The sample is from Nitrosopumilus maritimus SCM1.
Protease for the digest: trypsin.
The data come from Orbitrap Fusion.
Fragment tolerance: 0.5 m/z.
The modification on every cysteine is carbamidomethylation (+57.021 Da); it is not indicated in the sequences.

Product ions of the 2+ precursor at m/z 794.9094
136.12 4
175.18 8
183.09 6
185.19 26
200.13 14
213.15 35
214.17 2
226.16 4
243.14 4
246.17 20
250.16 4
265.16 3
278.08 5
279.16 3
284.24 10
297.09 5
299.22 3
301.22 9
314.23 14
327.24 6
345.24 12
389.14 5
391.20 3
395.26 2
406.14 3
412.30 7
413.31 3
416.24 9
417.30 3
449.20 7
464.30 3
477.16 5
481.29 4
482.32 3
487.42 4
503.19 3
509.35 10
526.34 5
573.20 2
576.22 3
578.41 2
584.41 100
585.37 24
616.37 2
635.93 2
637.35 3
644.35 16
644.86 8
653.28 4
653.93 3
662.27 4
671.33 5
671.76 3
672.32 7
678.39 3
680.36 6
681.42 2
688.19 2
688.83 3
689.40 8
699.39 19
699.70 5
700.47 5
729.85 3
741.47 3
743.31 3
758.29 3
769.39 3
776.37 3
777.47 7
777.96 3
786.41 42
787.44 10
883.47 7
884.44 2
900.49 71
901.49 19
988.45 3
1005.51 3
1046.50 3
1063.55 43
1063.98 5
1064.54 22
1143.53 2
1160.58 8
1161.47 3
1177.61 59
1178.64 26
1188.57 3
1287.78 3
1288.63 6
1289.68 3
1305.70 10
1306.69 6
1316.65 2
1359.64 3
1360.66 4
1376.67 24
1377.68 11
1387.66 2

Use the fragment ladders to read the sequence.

The precursor sits at m/z 794.9094 with charge 2+, so the neutral mass is 1587.804 Da.

y-ion ladder, read starting at the C-terminus, from H2O plus a proton (19.018):
y1 175.18: +156.16 = R
y2 246.17: +70.99 = A
y3 345.24: +99.07 = V
y4 416.24: +71.00 = A
y5 487.42: +71.18 = A
y6 584.41: +96.99 = P
y7 699.39: +114.98 = D
y8 786.41: +87.02 = S
y9 900.49: +114.08 = N
y10 1063.55: +163.06 = Y
y11 1177.61: +114.06 = N
y12 1305.70: +128.09 = K/Q
y13 1376.67: +70.97 = A
Mass difference, last y ion to MH+: 212.14 = tentatively D + P, or L/I + V, order unknown

b ladder, read from the N-terminal end, beginning with a proton (1.007):
b2 213.15: +212.14 = tentatively D + P, or L/I + V, order unknown
b3 284.24: +71.09 = A
b4 412.30: +128.06 = K/Q
b5 526.34: +114.04 = N
b6 689.40: +163.06 = Y
b? 1005.51: +316.11 = tentatively C(+57.02) + R, order unknown

The steps fix [gap 212.14]A(K/Q)NYNSDPAAVAR, where a mass stands for residues that they leave open.

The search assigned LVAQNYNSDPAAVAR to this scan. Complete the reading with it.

Gap 212.14 -> LV (212.152)
The whole peptide comes to 1587.801 Da, against 1587.804 measured.

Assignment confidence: firm
Fragment matches: 175.18 (y1), 246.17 (y2), 345.24 (y3), 416.24 (y4), 487.42 (y5), 584.41 (y6), 699.39 (y7), 786.41 (y8), 900.49 (y9), 1063.55 (y10), 1177.61 (y11), 1305.70 (y12), 653.28 (y12^2+), 1376.67 (y13), 688.83 (y13^2+), 213.15 (b2), 284.24 (b3), 412.30 (b4), 526.34 (b5), 689.40 (b6), 1005.51 (b9), 327.24 (y3-H2O), 769.39 (y8-NH3), 883.47 (y9-NH3), 1046.50 (y10-NH3), 1160.58 (y11-NH3), 1288.63 (y12-NH3), 644.35 (y12-H2O^2+), 1359.64 (y13-NH3), 395.26 (b4-NH3), 509.35 (b5-NH3), 671.33 (b6-H2O), 672.32 (b6-NH3), 988.45 (b9-NH3), 185.19 (a2), 136.12 (Y immonium), 417.30 (y4 isotope), 585.37 (y6 isotope), 787.44 (y8 isotope), 884.44 (y9-NH3 isotope), 901.49 (y9 isotope), 1161.47 (y11-NH3 isotope), 1178.64 (y11 isotope), 1289.68 (y12-NH3 isotope), 1306.69 (y12 isotope), 1377.68 (y13 isotope)